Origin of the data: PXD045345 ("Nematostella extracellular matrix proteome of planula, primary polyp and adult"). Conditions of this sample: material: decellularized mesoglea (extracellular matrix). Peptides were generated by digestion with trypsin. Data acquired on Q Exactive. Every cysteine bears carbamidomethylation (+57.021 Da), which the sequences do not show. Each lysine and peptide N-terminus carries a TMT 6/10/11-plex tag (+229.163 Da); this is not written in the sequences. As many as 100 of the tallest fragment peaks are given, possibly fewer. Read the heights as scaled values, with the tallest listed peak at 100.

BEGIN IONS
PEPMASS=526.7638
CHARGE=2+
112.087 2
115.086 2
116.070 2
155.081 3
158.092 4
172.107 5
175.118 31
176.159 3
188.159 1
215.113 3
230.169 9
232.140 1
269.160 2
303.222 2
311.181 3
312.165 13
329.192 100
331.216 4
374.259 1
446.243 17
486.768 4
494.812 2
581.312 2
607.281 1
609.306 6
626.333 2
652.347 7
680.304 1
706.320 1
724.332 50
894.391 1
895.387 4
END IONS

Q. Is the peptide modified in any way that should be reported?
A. No.

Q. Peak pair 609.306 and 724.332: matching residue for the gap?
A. The two peaks differ by 115.026; this matches aspartate (D), residue mass 115.027.

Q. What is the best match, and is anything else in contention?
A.
#1 TDYDPGR, confident, 99%

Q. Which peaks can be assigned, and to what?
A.
112.087	immonium R-NH3
155.081	internal-PG
158.092	y1-NH3
175.118	y1
215.113	y2-NH3
230.169	cleaved tag
232.140	y2
303.222	a1
311.181	y3-H2O
312.165	y3-NH3
329.192	y3
331.216	b1
446.243	b2
581.312	a3
607.281	y5
609.306	b3
706.320	b4-H2O
724.332	b4

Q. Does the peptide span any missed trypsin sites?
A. No, none.

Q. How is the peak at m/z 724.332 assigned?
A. The signal at m/z 724.332 corresponds to b4, namely the first 4 residues (TDYD), charge 1+.

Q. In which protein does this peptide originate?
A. Nuclear cap-binding protein subunit 2 (NEMVEDRAFT_v1g167764, A7S8K1), residues 127 to 133.

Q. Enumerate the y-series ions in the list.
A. y1, y2, y3 and y5.